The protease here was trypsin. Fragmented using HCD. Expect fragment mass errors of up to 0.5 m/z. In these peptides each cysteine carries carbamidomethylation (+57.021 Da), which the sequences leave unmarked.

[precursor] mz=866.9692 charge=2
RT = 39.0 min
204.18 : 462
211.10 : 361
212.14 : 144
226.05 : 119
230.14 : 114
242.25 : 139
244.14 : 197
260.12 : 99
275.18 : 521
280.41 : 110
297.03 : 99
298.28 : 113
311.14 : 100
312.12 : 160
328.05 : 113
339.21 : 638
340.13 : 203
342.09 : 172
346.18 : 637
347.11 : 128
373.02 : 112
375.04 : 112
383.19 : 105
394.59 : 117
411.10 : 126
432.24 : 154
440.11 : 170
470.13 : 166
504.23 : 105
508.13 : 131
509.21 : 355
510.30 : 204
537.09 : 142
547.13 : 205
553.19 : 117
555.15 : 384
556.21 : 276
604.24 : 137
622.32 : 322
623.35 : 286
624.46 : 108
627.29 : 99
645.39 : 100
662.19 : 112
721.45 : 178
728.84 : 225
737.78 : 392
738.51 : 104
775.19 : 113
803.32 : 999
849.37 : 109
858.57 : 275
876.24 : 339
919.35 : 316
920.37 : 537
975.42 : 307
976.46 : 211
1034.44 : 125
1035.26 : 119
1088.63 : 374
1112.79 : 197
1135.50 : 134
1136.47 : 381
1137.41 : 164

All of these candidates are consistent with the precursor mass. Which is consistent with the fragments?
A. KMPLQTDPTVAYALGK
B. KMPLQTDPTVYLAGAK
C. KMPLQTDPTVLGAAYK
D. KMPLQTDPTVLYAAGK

Answer: D, KMPLQTDPTVLYAAGK.

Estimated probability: 99%
Ion assignments:
y15(2+)	803.32
b3-18	339.21
y4	346.18
y3	275.18
y2	204.18
y14(2+)	737.78
y5	509.21
y6	622.32
y9	919.35
y7	721.45
b4	470.13
y11	1135.50
y10	1034.44
b2	260.12